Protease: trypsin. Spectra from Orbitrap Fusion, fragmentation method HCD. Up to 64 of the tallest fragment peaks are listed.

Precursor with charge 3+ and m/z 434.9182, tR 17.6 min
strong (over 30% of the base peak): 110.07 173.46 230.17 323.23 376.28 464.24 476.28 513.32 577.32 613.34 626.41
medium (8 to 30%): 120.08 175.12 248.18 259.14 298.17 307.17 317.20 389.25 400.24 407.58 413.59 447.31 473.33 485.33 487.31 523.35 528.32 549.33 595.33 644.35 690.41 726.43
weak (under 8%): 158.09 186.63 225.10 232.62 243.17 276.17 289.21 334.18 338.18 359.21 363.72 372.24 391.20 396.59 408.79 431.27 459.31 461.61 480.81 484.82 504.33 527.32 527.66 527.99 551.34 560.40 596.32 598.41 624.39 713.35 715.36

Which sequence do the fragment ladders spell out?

The precursor has m/z 434.9182 and charge 3+, which gives a neutral mass of 1301.733 Da.

y series from the C-terminal end, starting value H2O + H+ (19.018):
y1 175.12: +156.10 = R
y2 276.17: +101.05 = T
y3 389.25: +113.08 = L/I
y4 476.28: +87.03 = S
y5 613.34: +137.06 = H
y6 726.43: +113.09 = L/I
Last y -> MH+ (whole peptide): 576.31 = an open gap

b ladder, starting at 1.007 for a proton, read from the N-terminus:
b1 317.20: +316.19 = S with the terminal +229.16
b2 464.24: +147.04 = M(+15.99)
b3 577.32: +113.08 = L/I
b4 690.41: +113.09 = L/I

The matching sequence is (tmt)-SM(ox)ILHSITR, which has a calculated mass of 1301.733 Da. The steps do not tell L from I, so the letters chosen there are not shown by the ladders.

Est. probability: 99%
Peak identities:
110.07,Imm-H
158.09,y1-17
175.12,y1
225.10,internal HS
230.17,cleaved tag
259.14,y2-17
276.17,y2
289.21,a1
298.17,y5-18^2+
307.17,y5^2+
317.20,b1
338.18,internal LHS
363.72,y6^2+
389.25,y3
400.24,b2-64
413.59,precursor-64^3+
464.24,b2
476.28,y4
513.32,b3-64
549.33,a3
577.32,b3
595.33,y5-18
596.32,y5-17
613.34,y5
626.41,b4-64
690.41,b4
726.43,y6